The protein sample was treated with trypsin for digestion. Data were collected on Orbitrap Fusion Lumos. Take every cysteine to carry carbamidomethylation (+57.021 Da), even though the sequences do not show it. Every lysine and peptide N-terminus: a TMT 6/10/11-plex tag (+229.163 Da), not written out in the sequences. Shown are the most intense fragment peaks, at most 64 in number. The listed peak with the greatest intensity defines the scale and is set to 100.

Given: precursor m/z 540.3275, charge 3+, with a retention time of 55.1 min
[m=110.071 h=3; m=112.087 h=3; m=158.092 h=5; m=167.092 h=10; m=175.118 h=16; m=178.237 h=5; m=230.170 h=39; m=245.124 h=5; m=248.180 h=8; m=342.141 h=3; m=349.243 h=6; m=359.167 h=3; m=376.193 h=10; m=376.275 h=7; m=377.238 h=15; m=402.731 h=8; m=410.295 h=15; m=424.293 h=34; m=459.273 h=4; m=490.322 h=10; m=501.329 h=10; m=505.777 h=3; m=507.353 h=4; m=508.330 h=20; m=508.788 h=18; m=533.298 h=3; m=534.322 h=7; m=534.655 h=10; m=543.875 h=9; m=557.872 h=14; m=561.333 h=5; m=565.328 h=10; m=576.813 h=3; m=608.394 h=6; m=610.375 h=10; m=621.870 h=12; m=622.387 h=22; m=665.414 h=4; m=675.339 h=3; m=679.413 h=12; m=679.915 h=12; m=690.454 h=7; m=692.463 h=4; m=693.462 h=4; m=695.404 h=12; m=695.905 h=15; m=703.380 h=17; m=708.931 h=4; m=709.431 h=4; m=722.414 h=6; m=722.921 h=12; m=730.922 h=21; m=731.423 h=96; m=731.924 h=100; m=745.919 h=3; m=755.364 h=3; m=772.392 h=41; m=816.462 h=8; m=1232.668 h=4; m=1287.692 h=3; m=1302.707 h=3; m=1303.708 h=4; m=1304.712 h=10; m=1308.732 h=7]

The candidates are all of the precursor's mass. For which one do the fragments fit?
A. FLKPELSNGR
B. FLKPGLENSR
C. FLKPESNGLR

Which one? B, FLKPGLENSR.

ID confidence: almost certain
Ion assignments:
175.118 → y(1)
376.193 → y(3)
675.339 → y(6)
772.392 → y(7)
565.328 → y(8)²⁺
621.870 → y(9)²⁺
377.238 → b(1)
490.322 → b(2)
424.293 → b(3)²⁺
501.329 → b(5)²⁺
557.872 → b(6)²⁺
622.387 → b(7)²⁺
679.413 → b(8)²⁺
158.092 → y(1)-NH3
245.124 → y(2)-NH3
359.167 → y(3)-NH3
755.364 → y(7)-NH3
349.243 → a(1)
534.322 → parent-H2O³⁺
534.655 → parent-NH3³⁺
112.087 → imm. R-NH3
230.170 → tag ion
679.915 → b(8)²⁺ M+1